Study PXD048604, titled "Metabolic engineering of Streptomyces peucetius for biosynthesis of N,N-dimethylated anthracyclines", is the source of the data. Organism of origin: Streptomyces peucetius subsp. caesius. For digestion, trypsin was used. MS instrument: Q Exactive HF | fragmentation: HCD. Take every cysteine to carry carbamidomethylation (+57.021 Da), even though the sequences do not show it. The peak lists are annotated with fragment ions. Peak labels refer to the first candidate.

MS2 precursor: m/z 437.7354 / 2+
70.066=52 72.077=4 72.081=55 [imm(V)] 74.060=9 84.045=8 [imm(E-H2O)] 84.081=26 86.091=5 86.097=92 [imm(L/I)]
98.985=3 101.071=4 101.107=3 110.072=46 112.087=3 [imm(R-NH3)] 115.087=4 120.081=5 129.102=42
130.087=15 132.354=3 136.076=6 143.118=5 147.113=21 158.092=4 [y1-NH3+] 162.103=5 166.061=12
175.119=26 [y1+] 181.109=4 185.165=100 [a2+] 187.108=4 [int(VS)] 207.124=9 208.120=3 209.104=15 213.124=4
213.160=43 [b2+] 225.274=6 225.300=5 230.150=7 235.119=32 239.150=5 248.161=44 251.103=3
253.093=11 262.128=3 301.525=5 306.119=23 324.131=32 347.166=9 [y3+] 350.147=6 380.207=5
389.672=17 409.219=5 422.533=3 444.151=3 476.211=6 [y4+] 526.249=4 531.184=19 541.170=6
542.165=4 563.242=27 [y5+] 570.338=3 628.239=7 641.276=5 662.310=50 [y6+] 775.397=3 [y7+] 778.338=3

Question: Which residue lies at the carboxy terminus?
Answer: Arginine, written R.

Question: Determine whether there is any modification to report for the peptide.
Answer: None to report.

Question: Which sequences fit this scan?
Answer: VIVSEGDR
ID confidence: 0.99

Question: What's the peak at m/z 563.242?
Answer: m/z 563.242 is identified as y5+, representing the last 5 residues (SEGDR), charge 1+.